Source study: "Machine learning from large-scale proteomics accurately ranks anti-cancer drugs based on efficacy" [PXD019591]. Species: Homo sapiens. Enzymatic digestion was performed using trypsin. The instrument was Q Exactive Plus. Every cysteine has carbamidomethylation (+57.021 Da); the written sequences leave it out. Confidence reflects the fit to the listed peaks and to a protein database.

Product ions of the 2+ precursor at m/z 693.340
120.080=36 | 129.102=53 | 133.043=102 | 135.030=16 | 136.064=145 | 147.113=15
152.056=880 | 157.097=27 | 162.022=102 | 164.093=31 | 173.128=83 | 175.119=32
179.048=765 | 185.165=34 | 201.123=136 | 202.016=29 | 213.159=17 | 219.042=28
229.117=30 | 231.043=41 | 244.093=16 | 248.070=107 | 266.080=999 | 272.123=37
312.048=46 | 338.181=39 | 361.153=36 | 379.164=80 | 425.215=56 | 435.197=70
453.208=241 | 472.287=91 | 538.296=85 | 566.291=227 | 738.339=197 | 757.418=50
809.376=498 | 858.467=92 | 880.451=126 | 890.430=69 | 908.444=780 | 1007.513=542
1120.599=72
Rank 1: DLSHIGDAVVISC (0.99)
Formula: C58H96N16O21S | Monoisotopic mass: 1384.6657 Da | Matched intensity: 74% | Cleavages seen: 9 of 12 | Taxon: Homo sapiens | Neutral mass: 1384.665 Da | Residues the ladder does not order: D1-L2, S3-H4, G6-D7
Peak identities:
133.043  C(cam) immonium
179.048  y1
185.165  int. VI-CO
201.123  a2
213.159  int. VI
229.117  b2
244.093  int. GDA
248.070  y2-H2O
266.080  y2
338.181  int. LSH
361.153  y3-H2O
379.164  y3
425.215  a4
435.197  b4-H2O
453.208  b4
538.296  a5
566.291  b5
738.339  b7
809.376  b8
880.451  a9
890.430  b9-H2O
908.444  b9
1007.513  b10
1120.599  b11